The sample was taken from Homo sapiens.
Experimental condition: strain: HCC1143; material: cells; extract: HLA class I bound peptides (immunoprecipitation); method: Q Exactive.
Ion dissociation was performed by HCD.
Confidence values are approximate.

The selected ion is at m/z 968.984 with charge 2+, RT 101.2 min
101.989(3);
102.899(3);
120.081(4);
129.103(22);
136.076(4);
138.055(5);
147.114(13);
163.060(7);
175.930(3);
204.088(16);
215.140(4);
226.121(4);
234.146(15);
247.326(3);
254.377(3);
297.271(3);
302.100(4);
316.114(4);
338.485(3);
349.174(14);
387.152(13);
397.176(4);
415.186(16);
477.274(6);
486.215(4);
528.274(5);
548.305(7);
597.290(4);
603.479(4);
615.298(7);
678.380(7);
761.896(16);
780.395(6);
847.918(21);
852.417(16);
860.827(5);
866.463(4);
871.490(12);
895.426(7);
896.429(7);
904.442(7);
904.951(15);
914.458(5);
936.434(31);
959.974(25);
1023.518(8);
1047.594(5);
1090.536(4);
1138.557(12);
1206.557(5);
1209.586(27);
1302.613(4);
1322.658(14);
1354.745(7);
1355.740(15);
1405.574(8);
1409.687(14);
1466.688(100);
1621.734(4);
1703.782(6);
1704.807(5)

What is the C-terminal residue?
Residue: lysine (K).

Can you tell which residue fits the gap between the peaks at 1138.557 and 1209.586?
The gap comes to 71.029. The residue that fits is alanine (A), residue mass 71.037.

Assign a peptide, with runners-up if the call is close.
LEGDLSLADKDMTAKDSK - 0.99

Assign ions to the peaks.
- y1-H2O, 129.103
- y1, 147.114
- a2, 215.140
- y2, 234.146
- internal-EGD, 302.100
- y3, 349.174
- b4-H2O, 397.176
- b4, 415.186
- y4, 477.274
- b5, 528.274
- y5, 548.305
- b6-H2O, 597.290
- b6, 615.298
- y14 2+, 761.896
- y7, 780.395
- y16 2+, 847.918
- b16 2+, 852.417
- y8, 895.426
- b9-H2O, 896.429
- b9, 914.458
- parent-H2O 2+, 959.974
- y9, 1023.518
- y10, 1138.557
- y11, 1209.586
- y12, 1322.658
- y13, 1409.687

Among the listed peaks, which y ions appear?
y1, y2, y3, y4, y5, y7, y8, y9, y10, y11, y12, y13, y14 and y16.

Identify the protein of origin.
Protein AHNAK2 (AHNAK2, Q8IVF2), residues 1970 to 1987.

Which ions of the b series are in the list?
b4, b5, b6, b9 and b16.

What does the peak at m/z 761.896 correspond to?
The m/z 761.896 peak is y14 2+, meaning the last 14 residues (LSLADKDMTAKDSK), charge 2+.